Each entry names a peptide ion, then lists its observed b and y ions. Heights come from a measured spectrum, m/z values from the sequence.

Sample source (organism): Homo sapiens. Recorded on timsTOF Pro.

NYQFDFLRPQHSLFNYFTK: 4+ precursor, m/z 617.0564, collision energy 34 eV
-----
1035.9946,100 <b16++>
769.3992,87 <y12++>
819.4036,83 <y6>
672.3351,80 <y5>
510.2635,77 <y8++>
954.4630,77 <b15++>
1019.5197,74 <y8>
248.1605,53 <y2>
1094.5524,53 <y17++>
558.2922,52 <y4>
395.2289,51 <y3>
956.9888,48 <y15++>
1030.5231,46 <y16++>
932.4876,25 <y7>
-----